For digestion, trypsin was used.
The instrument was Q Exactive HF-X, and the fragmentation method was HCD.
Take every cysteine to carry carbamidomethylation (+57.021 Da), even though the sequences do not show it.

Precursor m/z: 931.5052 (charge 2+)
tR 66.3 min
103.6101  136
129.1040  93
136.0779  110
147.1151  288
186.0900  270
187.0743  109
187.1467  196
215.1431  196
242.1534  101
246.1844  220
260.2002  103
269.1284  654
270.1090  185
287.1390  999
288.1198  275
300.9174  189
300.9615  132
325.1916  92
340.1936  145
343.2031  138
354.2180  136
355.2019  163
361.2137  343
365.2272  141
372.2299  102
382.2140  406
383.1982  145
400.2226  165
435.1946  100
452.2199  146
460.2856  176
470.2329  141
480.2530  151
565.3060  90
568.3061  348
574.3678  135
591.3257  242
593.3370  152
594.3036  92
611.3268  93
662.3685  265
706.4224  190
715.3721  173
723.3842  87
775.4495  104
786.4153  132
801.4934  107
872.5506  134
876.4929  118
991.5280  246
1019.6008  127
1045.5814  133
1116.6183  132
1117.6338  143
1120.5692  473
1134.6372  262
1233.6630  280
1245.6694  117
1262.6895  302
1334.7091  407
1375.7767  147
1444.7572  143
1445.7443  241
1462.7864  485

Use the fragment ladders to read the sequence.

For precursor m/z 931.5052 and charge 2+: neutral mass 1860.996 Da.

y series, read from the C-terminus, starting from water plus a proton (19.018):
y1 147.1151: +128.0973 = K
y2 246.1844: +99.0693 = V
y3 361.2137: +115.0293 = D
y4 460.2856: +99.0719 = V
y5 591.3257: +131.0401 = M
y6 662.3685: +71.0428 = A
y7 775.4495: +113.0810 = L/I
y8 876.4929: +101.0434 = T
y9 991.5280: +115.0351 = D
y10 1120.5692: +129.0412 = E
y11 1233.6630: +113.0938 = L/I
y12 1334.7091: +101.0461 = T
The whole peptide (MH+) lies 527.29 above the last y ion, matching a gap, not read here

We read the b series from the N-terminus, starting from a proton (1.007):
b2 186.0900: +185.0827 = a gap that could be A + N, or G + Q
b3 287.1390: +101.0490 = T
b4 400.2226: +113.0836 = L/I

Given the precursor mass, the b ion at 400.2226 and the y ion at 1334.7091 break bonds that are 128.08 apart: Q

Combined: {185.0827}TLQTLEDTLAMVDVK. These steps give only the mass of each gap. Mass does not tell L from I, so L stands for either.

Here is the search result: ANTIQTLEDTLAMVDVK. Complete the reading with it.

AN accounts for the 185.0827 gap (calc. 185.080).
Whole peptide: calculated 1860.950 Da, measured 1860.996.

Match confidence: highly likely
Marked peaks: y1-18 at 129.1040, y1 at 147.1151, b2 at 186.0900, internal TI-28 at 187.1467, internal TI at 215.1431, internal IQ at 242.1534, y2 at 246.1844, b3-18 at 269.1284, b3-17 at 270.1090, b3 at 287.1390, y3-18 at 343.2031, y3 at 361.2137, a4 at 372.2299, b4-18 at 382.2140, b4-17 at 383.1982, b4 at 400.2226, y4 at 460.2856, y5 at 591.3257, b6-18 at 611.3268, y6 at 662.3685, y7 at 775.4495, y8 at 876.4929, y9 at 991.5280, y10 at 1120.5692, y11 at 1233.6630, y12 at 1334.7091, y13-18 at 1444.7572, y13-17 at 1445.7443
Likely co-fragmented peptide: GETLSIQDFANLSNILK/2 at m/z 932.01, with b2 at 187.0743, y2 at 260.2002, y5 at 574.3678, y7 at 801.4934, y9 at 1019.6008, y10 at 1134.6372, y11 at 1262.6895, y12 at 1375.7767